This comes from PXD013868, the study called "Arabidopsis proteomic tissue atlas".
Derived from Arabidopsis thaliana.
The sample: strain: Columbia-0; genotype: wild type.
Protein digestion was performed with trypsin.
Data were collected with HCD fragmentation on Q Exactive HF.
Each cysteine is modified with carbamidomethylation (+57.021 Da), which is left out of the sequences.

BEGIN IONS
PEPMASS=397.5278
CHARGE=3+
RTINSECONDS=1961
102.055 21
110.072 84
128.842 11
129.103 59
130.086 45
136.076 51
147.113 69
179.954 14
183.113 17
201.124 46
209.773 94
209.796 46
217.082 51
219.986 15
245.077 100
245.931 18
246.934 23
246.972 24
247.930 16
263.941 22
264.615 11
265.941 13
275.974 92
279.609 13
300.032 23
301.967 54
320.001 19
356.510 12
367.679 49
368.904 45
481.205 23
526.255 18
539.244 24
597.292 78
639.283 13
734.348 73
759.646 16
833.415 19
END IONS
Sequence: LDEVHASYEK
Assignment confidence: 99%
Mods: none
Precursor mass error: +0.0 ppm
Backbone bonds with an ion: 6 of 9
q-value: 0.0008
Precursor neutral mass: 1189.562 Da
Residues the ladder does not order: D2-E3, S7-E9
Ions assigned:
y1	147.11
y4	526.26
y5	597.29
y6	734.35
y6 2+	367.68
y7	833.42
y9 2+	539.24
y1-H2O	129.10
y1-NH3	130.09
a2	201.12
int. DEVH	481.21
imm E	102.06
imm H	110.07
imm Y	136.08